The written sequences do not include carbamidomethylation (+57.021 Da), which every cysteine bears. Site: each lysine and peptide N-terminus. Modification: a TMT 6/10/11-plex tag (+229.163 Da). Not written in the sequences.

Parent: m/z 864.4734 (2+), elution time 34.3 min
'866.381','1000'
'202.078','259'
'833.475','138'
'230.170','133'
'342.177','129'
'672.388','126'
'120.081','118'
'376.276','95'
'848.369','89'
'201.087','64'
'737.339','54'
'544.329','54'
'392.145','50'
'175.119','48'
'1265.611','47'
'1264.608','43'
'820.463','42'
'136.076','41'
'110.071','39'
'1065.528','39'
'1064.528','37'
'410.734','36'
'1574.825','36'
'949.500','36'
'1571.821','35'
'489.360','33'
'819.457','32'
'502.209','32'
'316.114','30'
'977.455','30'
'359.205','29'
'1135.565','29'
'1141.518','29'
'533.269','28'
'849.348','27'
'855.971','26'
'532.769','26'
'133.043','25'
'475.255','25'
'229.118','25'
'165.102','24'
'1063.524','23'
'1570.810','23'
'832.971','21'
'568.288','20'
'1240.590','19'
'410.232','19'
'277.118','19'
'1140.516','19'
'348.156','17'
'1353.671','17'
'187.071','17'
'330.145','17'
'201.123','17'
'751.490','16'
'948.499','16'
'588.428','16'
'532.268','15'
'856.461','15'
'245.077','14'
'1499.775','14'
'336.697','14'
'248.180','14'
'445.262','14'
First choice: SGGCSGLEYVLK
Match probability: 90%
Alternative assignments: none close
Monoisotopic mass: 1726.9330 Da; Mass error: -0.4 ppm; Share of listed intensity explained: 11%; Observed mass: 1726.932 Da; Stretches of unproven order: S1-E8
Matched peaks:
y(1) 376.276
y(2) 489.360
y(3) 588.428
y(4) 751.490
b(8) 977.455
b(9) 1140.516
immonium C(cam) 133.043
immonium Y 136.076
intact tag 230.170

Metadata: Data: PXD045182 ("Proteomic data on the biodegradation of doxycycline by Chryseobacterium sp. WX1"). Organism(s): Chryseobacterium sp. P567. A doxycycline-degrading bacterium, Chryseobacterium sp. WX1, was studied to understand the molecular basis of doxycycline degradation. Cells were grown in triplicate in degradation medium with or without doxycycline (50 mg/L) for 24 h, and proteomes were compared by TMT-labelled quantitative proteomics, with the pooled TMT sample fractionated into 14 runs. Sample conditions: strain: WX1; material: cells; time: 24 h; medium: doxycycline degradation medium. The digestion used trypsin. Recorded with HCD fragmentation (instrument: Orbitrap Exploris 480).